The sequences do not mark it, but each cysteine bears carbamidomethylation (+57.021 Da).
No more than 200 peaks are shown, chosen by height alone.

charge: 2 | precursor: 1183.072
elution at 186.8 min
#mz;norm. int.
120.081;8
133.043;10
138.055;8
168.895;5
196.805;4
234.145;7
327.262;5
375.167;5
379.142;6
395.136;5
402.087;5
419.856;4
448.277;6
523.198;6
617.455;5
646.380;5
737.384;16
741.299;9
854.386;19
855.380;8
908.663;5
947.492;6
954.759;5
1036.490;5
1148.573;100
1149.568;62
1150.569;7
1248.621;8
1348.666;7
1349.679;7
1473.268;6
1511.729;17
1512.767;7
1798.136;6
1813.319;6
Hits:
1. AFCSFQIYTVPWQGTMTLSK | fairly confident
PTMs: only the fixed ones
Order not fixed by the main ion series: A1-C3, S4-Q6, Y8-V10, P11-Q13, G14-M16, T17-L18, S19-K20
Ion assignments:
y10: 1148.573
y10 iso1: 1149.568
b7: 854.386
y13: 1511.729
y7: 737.384
immonium C(cam): 133.043
b6: 741.299
immonium F: 120.081
y2: 234.145
y10 iso2: 1150.569
int CSFQ: 523.198
b3: 379.142
y4: 448.277
int FCS: 395.136

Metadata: Sample from Macaca mulatta. Recorded for this sample: material: cerebrospinal fluid. Cleavage enzyme: trypsin. Instrument: Q Exactive, HCD.